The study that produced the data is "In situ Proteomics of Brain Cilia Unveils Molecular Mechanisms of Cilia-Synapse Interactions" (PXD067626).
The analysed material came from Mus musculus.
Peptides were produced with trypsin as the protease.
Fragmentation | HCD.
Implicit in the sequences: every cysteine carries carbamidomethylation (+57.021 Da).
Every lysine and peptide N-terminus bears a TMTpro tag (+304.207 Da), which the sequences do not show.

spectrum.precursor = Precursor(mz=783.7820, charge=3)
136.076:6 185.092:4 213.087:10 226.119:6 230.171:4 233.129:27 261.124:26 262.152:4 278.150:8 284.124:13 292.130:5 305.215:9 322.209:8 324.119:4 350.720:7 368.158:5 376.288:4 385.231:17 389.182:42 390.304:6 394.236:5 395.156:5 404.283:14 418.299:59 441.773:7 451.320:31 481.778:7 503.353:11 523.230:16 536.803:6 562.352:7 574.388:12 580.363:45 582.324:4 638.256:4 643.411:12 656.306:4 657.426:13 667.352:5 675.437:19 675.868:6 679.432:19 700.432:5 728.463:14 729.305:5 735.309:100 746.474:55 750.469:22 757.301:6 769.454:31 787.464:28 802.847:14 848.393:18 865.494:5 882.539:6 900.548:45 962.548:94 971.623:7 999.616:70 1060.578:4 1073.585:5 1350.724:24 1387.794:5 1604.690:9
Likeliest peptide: LPQGSLVPYQPDAVEK - almost certain, 99%
Modifications: only the fixed ones | Theoretical neutral mass: 2348.3237 Da | Precursor mass error: +0.2 ppm | Intensity explained: 64% | Bonds covered: 12 of 15 | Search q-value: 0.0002 | Protein match: FAD synthase (Flad1, Q8R123) | Position in protein: 251-266 | Species: Mus musculus | Order not fixed by the main ion series: P2-Q3, P8-Q10
Interpreted peaks:
m/z 451.320: y1 +K
m/z 580.363: y2 +E
m/z 679.432: y3 +V
m/z 750.469: y4 +A
m/z 865.494: y5 +D
m/z 962.548: y6 +P
m/z 481.778: y6^2
m/z 1350.724: y9 +PYQ
m/z 675.868: y9^2
m/z 418.299: b1 +L
m/z 643.411: b3 +PQ
m/z 700.432: b4 +G
m/z 787.464: b5 +S
m/z 900.548: b6 +L
m/z 999.616: b7 +V
m/z 1387.794: b10 +PYQ
m/z 562.352: y2-H2O
m/z 1073.585: y7-NH3
m/z 536.803: y7-H2O^2
m/z 667.352: y9-NH3^2
m/z 769.454: b5-H2O
m/z 882.539: b6-H2O
m/z 390.304: a1
m/z 971.623: a7
m/z 185.092: internal PD-CO
m/z 213.087: internal PD
m/z 226.119: internal PQ
m/z 233.129: internal PY-CO
m/z 261.124: internal PY
m/z 284.124: internal PDA
m/z 292.130: internal YQ
m/z 389.182: internal PYQ
m/z 582.324: internal PQGSLV
m/z 136.076: Y immonium
m/z 305.215: whole tag